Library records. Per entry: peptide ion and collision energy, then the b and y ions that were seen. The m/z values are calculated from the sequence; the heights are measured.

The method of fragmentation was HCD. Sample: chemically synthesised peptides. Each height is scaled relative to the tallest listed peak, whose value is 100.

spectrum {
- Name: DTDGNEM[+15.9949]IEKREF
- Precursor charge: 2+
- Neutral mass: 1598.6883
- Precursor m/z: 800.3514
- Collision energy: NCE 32
mz  height  annotation
166.0863  4  y1
217.0819  40  b2
332.1089  15  b3
389.1303  17  b4
451.2299  79  y3
484.7471  8  y7(2+)
503.1732  15  b5
549.2684  9  y8(2+)
579.3250  100  y4
606.2899  16  y9(2+)
632.2158  28  b6
634.8006  96  y10(2+)
653.2906  8  b11(2+)
692.3141  40  y11(2+)
708.3675  91  y5
717.8119  18  b12(2+)
742.8380  49  y12(2+)
779.2512  8  b7
821.4516  62  y6
968.4870  34  y7
1097.5295  22  y8
1211.5725  10  y9
1268.5940  11  y10
1383.6208  10  y11
}

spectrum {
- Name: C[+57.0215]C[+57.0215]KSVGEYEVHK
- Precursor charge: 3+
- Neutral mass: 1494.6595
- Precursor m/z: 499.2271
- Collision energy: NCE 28
mz  height  annotation
147.1128  42  y1
268.6014  8  b4(2+)
284.1717  43  y2
318.1356  10  b5(2+)
321.0686  18  b2
338.1767  51  y5(2+)
346.6464  5  b6(2+)
383.2401  32  y3
402.6980  5  y6(2+)
411.1677  33  b7(2+)
431.2087  57  y7(2+)
449.1635  6  b3
492.6993  11  b8(2+)
512.2827  53  y4
524.2589  10  y9(2+)
536.1956  25  b4
557.2206  18  b9(2+)
588.3064  36  y10(2+)
606.7548  8  b10(2+)
668.3217  18  y11(2+)
675.3461  100  y5
692.2855  17  b6
821.3281  31  b7
861.4101  65  y7
960.4785  4  y8
1047.5105  7  y9
1113.4340  5  b9
1212.5023  10  b10
}

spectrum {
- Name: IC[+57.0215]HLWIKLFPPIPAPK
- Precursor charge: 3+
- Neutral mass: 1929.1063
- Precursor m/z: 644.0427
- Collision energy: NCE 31
mz  height  annotation
147.1128  16  y1
244.1656  47  y2
274.1220  12  b2
311.6998  3  y6(2+)
315.2027  3  y3
355.6758  2  b5(2+)
360.2262  57  y7(2+)
411.1809  21  b3
412.2554  45  y4
433.7604  2  y8(2+)
524.2650  14  b4
525.3395  2  y5
532.8073  14  b8(2+)
554.3499  3  y10(2+)
606.3416  13  b9(2+)
622.3923  31  y6
654.8679  3  b10(2+)
703.9316  4  y12(2+)
710.3443  28  b5
719.4450  100  y7
759.9363  6  b12(2+)
823.4283  28  b6
829.0031  9  y14(2+)
866.5134  16  y8
909.0184  6  y15(2+)
951.5233  4  b7
979.5975  8  y9
1064.6074  6  b8
1107.6925  4  y10
1211.6758  5  b9
1220.7765  2  y11
1406.8558  3  y12
}

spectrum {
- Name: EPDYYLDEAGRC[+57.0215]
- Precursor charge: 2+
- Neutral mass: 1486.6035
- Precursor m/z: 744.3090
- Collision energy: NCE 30
mz  height  annotation
179.0485  5  y1
227.1026  1  b2
335.1496  3  y2
342.1296  3  b3
392.1711  20  y3
463.2082  27  y4
505.1929  3  b4
592.2508  38  y5
668.2562  3  b5
679.7877  4  y11(2+)
707.2777  82  y6
820.3618  100  y7
983.4251  59  y8
1146.4884  11  y9
1261.5154  9  y10
}

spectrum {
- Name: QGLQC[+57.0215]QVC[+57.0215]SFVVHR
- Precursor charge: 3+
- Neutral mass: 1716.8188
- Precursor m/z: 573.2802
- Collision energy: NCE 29
mz  height  annotation
156.5926  2  y2(2+)
175.1190  27  y1
186.0873  9  b2
206.1268  2  y3(2+)
255.6610  7  y4(2+)
299.1714  23  b3
312.1779  23  y2
329.1952  7  y5(2+)
372.7112  8  y6(2+)
411.2463  49  y3
427.2299  8  b4
452.7265  31  y7(2+)
502.2607  14  y8(2+)
510.3147  47  y4
566.2900  9  y9(2+)
587.2606  9  b5
646.3054  41  y10(2+)
657.3831  35  y5
710.3347  10  y11(2+)
715.3192  21  b6
744.4152  82  y6
766.8766  4  y12(2+)
772.3608  1  b13(2+)
795.3874  10  y13(2+)
814.3876  8  b7
904.4458  100  y7
974.4183  4  b8
1003.5142  22  y8
1131.5728  2  y9
}

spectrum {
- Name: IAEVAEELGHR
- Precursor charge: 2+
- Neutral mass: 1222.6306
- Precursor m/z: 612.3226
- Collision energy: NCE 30
mz  height  annotation
175.1190  12  y1
185.1284  53  b2
312.1779  6  y2
314.1711  63  b3
369.1993  22  y3
370.6879  2  y6(2+)
406.2065  6  y7(2+)
413.2395  12  b4
455.7407  16  y8(2+)
482.2834  18  y4
484.2766  4  b5
520.2620  33  y9(2+)
555.7805  36  y10(2+)
611.3260  22  y5
613.3192  3  b6
740.3686  42  y6
742.3618  4  b7
811.4057  100  y7
855.4458  1  b8
910.4741  43  y8
1039.5167  36  y9
1110.5538  16  y10
}

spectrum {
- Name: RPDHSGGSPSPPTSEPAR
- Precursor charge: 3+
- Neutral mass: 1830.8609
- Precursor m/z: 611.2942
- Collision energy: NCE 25
mz  height  annotation
343.2088  3  y3
369.1881  2  b3
379.1956  2  y7(2+)
397.6806  10  b8(2+)
427.7220  100  y8(2+)
446.2070  2  b9(2+)
489.7230  24  b10(2+)
506.2470  2  b4
519.7643  15  y10(2+)
538.2494  6  b11(2+)
559.2834  3  y5
586.7758  1  b12(2+)
660.3311  3  y6
707.3220  1  b7
745.3369  2  b15(2+)
757.3839  22  y7
794.3540  12  b8
854.4366  19  y8
941.4687  4  y9
978.4388  29  b10
1038.5215  4  y10
}

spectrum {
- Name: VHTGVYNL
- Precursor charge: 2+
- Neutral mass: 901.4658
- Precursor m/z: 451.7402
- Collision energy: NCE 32
mz  height  annotation
132.1019  35  y1
237.1346  61  b2
246.1448  13  y2
338.1823  23  b3
395.2037  37  b4
494.2722  100  b5
657.3355  28  b6
771.3784  17  b7
}

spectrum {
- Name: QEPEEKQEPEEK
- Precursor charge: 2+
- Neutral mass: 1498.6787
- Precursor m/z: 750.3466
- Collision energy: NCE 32
mz  height  annotation
147.1128  10  y1
258.1085  22  b2
276.1554  15  y2
502.2508  44  y4
508.7484  3  y8(2+)
573.2697  3  y9(2+)
621.7961  100  y10(2+)
631.2933  9  y5
686.3174  2  y11(2+)
741.3414  83  b6
759.3519  10  y6
887.4469  15  y7
998.4425  4  b8
1016.4895  14  y8
1145.5321  4  y9
1242.5848  54  y10
}